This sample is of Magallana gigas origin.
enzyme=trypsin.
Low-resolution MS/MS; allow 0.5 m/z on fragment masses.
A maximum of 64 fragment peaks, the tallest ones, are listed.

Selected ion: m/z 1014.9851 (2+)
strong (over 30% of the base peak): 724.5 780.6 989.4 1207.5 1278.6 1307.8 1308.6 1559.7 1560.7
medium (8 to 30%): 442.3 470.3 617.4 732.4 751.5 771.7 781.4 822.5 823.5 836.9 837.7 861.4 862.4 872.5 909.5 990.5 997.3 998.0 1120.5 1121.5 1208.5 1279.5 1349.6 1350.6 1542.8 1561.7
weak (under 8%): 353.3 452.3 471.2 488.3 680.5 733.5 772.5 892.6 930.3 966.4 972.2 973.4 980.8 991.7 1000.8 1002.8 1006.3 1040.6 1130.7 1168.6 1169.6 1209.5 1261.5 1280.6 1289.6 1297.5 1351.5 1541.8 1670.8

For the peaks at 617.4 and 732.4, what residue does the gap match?
Here the gap is 115.0, a match for aspartate (D) with its residue mass of 115.0.

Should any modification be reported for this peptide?
Modifications to report: none.

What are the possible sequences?
VADALPLAASMQEDEQQGR [very high, 99%]

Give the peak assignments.
488.3 (y4); 617.4 (y5); 732.4 (y6); 861.4 (y7); 989.4 (y8); 1120.5 (y9); 1207.5 (y10); 1278.6 (y11); 1349.6 (y12); 1559.7 (y14); 780.6 (y14++); 836.9 (y15++); 872.5 (y16++); 470.3 (b5); 680.5 (b7); 751.5 (b8); 822.5 (b9); 909.5 (b10); 1040.6 (b11); 1168.6 (b12); 1297.5 (b13); 1261.5 (y11-NH3); 1542.8 (y14-NH3); 452.3 (b5-H2O); 442.3 (a5); 823.5 (b9 isotope); 862.4 (y7 isotope); 990.5 (y8 isotope); 1121.5 (y9 isotope); 1169.6 (b12 isotope); 1208.5 (y10 isotope); 1279.5 (y11 isotope); 1350.6 (y12 isotope); 1560.7 (y14 isotope)

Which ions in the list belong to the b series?
b5, b7, b8, b9, b10, b11, b12 and b13.

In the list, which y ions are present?
y4, y5, y6, y7, y8, y9, y10, y11, y12, y14, y15 and y16.

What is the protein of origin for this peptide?
Vesicle-trafficking protein SEC22b (A0A8W8L871), residues 10 to 28.

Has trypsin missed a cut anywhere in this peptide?
No missed cleavages.